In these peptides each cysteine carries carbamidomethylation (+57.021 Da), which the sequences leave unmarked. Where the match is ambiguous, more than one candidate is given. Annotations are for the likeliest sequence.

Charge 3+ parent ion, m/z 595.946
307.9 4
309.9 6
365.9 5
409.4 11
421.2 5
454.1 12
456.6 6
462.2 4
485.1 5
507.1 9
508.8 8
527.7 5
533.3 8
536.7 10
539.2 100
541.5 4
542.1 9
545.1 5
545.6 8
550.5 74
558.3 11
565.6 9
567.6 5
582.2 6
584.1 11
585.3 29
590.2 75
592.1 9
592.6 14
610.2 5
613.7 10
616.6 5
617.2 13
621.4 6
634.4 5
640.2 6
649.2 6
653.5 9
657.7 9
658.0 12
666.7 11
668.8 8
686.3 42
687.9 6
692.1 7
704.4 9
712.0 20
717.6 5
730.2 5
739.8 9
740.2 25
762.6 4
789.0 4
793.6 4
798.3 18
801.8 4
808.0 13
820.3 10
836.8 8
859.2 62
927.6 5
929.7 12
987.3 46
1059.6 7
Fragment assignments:
454.1	y3
686.3	y5
927.6	y7
739.8	y12^2
539.2	y13^3
836.8	y14^2
558.3	y14^3
617.2	b6
730.2	b7
365.9	b7^2
859.2	b8
987.3	b9
550.5	b10^2
666.7	b12^2
820.3	b14^2
462.2	b5-H2O
658.0	b12-H2O^2
585.3	y4 or y9^2
590.2	p-H2O^3
Peptide candidates:
  IGHGDHLEQLTMFCK (confidence 99%)
Monoisotopic mass: 1784.8338 Da
Share of listed intensity explained: 59%
Cleavages seen: 10 of 14
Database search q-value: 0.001
Protein: PyrH: uridylate kinase (Uridine monophosphate kinase) (pyrH, K0NBW4)
Location: 133-147
Organism: Desulfobacula toluolica

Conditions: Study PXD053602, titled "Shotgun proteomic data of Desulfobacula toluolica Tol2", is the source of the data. Taxon: Desulfobacula toluolica Tol2. The sample: strain: Tol2; material: cells. Protease: trypsin. The measurements were made on Bruker Daltonics amaZon series. Fragments were measured at unit resolution, so match them within 0.5 m/z.